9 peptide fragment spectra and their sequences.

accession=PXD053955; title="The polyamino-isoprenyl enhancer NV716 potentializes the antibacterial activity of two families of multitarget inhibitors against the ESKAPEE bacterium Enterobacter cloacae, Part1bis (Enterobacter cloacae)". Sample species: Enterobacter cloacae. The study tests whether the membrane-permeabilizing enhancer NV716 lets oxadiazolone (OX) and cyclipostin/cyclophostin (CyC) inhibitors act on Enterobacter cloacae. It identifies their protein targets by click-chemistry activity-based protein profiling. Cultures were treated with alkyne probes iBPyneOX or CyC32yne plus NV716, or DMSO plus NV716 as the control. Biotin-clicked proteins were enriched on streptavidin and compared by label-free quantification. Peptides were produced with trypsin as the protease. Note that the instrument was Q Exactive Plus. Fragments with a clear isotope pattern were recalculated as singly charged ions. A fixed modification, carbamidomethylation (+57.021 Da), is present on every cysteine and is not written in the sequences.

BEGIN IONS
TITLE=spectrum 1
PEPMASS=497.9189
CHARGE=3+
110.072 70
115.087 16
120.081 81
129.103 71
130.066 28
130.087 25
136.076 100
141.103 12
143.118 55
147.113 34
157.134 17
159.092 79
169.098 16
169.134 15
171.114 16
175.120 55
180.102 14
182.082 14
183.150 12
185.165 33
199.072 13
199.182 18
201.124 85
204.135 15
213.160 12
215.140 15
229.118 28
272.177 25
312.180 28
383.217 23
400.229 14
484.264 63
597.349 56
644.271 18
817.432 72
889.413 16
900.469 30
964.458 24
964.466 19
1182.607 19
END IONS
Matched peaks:
* 175.120 = y1 +R
* 312.180 = y2 +H
* 383.217 = y3 +A
* 484.264 = y4 +T
* 597.349 = y5 +L
* 817.432 = y7 +GY
* 964.466 = y8 +M[+15.9949]
* 229.118 = b2 +VE
* 900.469 = y8-64
* 201.124 = a2
* 215.140 = int. LT
* 110.072 = imm(H)
* 136.076 = imm(Y)
* 159.092 = imm(W)
Top candidate: VEWLM[+15.9949]GYLTAHR
Confidence: firm
Also possible: none in contention

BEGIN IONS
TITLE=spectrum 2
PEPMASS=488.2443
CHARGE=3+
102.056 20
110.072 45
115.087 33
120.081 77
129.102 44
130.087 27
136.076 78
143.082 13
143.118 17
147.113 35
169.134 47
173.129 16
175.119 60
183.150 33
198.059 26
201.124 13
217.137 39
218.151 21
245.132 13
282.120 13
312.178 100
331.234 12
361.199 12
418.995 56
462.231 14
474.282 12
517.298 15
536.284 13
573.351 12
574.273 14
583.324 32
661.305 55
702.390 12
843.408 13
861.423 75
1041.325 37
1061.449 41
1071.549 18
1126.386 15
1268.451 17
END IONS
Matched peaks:
* 175.119 = y1 +R
* 312.178 = y2 +H
* 574.273 = y4 +FD
* 661.305 = y5 +S
* 861.423 = y7 +SL
* 536.284 = y9^2 +PI
* 245.132 = b2 +LM
* 843.408 = y7-18
* 217.137 = a2
* 173.129 = int. IS-28
* 201.124 = int. IS
* 110.072 = imm(H)
* 120.081 = imm(F)
Top candidate: LMM[+15.9949]PISLSFDHR
Confidence: firm
Also possible: none in contention

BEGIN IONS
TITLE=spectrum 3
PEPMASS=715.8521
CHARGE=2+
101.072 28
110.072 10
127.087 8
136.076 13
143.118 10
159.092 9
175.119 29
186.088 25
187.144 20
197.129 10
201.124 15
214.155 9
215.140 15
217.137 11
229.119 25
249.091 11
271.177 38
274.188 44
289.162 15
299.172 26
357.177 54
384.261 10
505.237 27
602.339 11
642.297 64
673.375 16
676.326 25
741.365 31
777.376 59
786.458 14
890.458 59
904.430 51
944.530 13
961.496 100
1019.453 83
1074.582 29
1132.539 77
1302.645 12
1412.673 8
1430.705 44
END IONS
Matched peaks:
* 175.119 = y1 +R
* 289.162 = y2 +N
* 505.237 = y4 +SE
* 642.297 = y5 +H
* 741.365 = y6 +V
* 904.430 = y7 +Y
* 1019.453 = y8 +D
* 1132.539 = y9 +L
* 1302.645 = y11 +GL
* 186.088 = b3 +GAG
* 299.172 = b4 +L
* 101.072 = a2
* 271.177 = a4
* 1430.705 = precursor
* 201.124 = int. LD-28
* 229.119 = int. LD
* 110.072 = imm(H)
* 136.076 = imm(Y)
Top candidate: GAGLLDYVHSENR
Confidence: firm
Also possible: none in contention

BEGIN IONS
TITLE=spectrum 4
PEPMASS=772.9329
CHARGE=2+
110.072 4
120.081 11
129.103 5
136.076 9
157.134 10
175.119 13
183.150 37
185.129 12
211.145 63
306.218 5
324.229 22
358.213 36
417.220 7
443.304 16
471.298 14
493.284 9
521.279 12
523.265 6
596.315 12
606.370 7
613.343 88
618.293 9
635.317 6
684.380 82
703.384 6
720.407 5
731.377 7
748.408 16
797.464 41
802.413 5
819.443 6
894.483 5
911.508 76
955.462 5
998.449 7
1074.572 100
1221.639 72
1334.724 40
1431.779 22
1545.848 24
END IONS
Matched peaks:
* 175.119 = y1 +R
* 417.220 = y3 +NQ
* 613.343 = y5 +PV
* 684.380 = y6 +A
* 797.464 = y7 +L
* 911.508 = y8 +N
* 1074.572 = y9 +Y
* 1221.639 = y10 +F
* 1334.724 = y11 +L
* 1431.779 = y12 +P
* 211.145 = b2 +LP
* 324.229 = b3 +L
* 471.298 = b4 +F
* 748.408 = b6 +YN
* 596.315 = y5-17
* 894.483 = y8-17
* 306.218 = b3-18
* 731.377 = b6-17
* 183.150 = a2
* 443.304 = a4
* 720.407 = a6
* 157.134 = int. LA-28
* 185.129 = int. LA
* 358.213 = int. PLF
* 521.279 = int. PLFY
* 635.317 = int. PLFYN
* 120.081 = imm(F)
* 136.076 = imm(Y)
Top candidate: LPLFYNLAPVNQR
Confidence: firm
Also possible: none in contention

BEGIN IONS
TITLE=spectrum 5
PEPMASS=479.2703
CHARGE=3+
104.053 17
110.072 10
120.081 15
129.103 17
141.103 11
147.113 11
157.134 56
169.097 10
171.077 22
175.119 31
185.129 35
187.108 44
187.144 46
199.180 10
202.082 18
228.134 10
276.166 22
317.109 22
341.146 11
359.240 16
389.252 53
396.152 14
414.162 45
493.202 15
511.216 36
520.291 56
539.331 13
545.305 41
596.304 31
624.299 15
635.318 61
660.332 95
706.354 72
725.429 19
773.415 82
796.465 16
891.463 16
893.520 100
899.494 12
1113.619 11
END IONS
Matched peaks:
* 147.113 = y1 +K
* 539.331 = y5
* 725.429 = y7 +SV
* 796.465 = y8 +A
* 893.520 = y9 +P
* 228.134 = b2 +IN
* 129.103 = y1-18
* 110.072 = imm(H)
Top candidate: INSDIPASVAHALK
Confidence: good
Also possible: none in contention

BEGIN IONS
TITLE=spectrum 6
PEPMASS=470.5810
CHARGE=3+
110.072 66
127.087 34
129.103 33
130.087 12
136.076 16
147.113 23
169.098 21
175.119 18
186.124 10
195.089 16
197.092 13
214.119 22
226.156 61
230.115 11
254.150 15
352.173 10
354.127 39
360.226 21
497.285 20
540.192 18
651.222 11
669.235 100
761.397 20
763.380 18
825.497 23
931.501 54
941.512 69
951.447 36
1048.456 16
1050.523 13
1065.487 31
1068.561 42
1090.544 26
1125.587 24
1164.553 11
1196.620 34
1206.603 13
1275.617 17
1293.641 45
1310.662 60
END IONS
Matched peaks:
* 147.113 = y1 +K
* 360.226 = y3 +NV
* 497.285 = y4 +H
* 761.397 = y6 +TY
* 931.501 = y8 +GL
* 1068.561 = y9 +H
* 1125.587 = y10 +G
* 1196.620 = y11 +A
* 1310.662 = y12 +N
* 214.119 = b2 +VN
* 1050.523 = b10
* 1164.553 = b11 +N
* 129.103 = y1-18
* 130.087 = y1-17
* 1293.641 = y12-17
* 197.092 = b2-17
* 186.124 = a2
* 195.089 = int. GH
* 110.072 = imm(H)
* 136.076 = imm(Y)
Top candidate: VNAGHGLTYHNVK
Confidence: firm
Also possible: none in contention

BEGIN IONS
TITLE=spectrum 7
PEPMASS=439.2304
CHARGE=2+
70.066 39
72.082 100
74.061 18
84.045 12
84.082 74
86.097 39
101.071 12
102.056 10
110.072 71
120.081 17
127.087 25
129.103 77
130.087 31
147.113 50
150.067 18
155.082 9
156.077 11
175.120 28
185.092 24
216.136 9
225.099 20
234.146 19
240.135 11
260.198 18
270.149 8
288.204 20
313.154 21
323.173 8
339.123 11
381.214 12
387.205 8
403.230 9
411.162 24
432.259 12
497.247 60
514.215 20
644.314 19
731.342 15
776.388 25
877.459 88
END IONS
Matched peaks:
* 147.113 = y1 +K
* 234.146 = y2 +S
* 381.214 = y3 +F
* 497.247 = b4
* 644.314 = b5 +F
* 731.342 = b6 +S
* 129.103 = y1-18
* 130.087 = y1-17
* 216.136 = y2-18
* 877.459 = precursor
* 70.066 = imm(P)
* 84.045 = imm(Q-17)
* 84.082 = imm(K-17)
* 101.071 = imm(Q)
* 120.081 = imm(F)
Top candidate: RQPDFSK
Confidence: good
Also possible: none in contention

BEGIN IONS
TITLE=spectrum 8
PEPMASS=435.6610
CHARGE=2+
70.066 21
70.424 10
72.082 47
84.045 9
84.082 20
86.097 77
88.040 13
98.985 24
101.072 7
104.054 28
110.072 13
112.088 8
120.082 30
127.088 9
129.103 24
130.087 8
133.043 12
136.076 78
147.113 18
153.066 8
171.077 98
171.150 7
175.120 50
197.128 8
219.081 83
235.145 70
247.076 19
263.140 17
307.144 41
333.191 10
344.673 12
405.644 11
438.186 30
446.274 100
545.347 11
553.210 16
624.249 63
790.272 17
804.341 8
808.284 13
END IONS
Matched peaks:
* 147.113 = y1 +K
* 307.144 = y2 +C
* 438.186 = y3 +M
* 553.210 = y4 +D
* 624.249 = y5 +A
* 247.076 = b2 +DM
* 129.103 = y1-18
* 130.087 = y1-17
* 88.040 = a1
* 219.081 = a2
* 84.082 = imm(K-17)
* 104.054 = imm(M)
* 133.043 = imm(C(cam))
Top candidate: DMADMCK
Confidence: firm
Also possible: none in contention

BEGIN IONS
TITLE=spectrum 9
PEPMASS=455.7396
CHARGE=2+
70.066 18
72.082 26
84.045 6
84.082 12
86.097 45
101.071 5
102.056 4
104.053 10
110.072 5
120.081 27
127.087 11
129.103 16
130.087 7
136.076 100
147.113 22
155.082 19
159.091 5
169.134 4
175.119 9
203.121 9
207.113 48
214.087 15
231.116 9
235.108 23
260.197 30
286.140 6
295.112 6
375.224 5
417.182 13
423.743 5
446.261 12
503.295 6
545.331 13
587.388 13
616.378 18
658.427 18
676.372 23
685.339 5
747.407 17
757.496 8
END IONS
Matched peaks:
* 147.113 = y1 +K
* 260.197 = y2 +I
* 375.224 = y3 +D
* 446.261 = y4 +A
* 545.331 = y5 +V
* 676.372 = y6 +M
* 747.407 = y7 +A
* 235.108 = b2 +YA
* 129.103 = y1-18
* 130.087 = y1-17
* 207.113 = a2
* 203.121 = int. MV-28
* 231.116 = int. MV
* 286.140 = int. VAD
* 417.182 = int. MVAD
* 72.082 = imm(V)
* 84.082 = imm(K-17)
* 86.097 = imm(L/I)
* 104.053 = imm(M)
* 136.076 = imm(Y)
Top candidate: YAMVADIK
Confidence: firm
Also possible: none in contention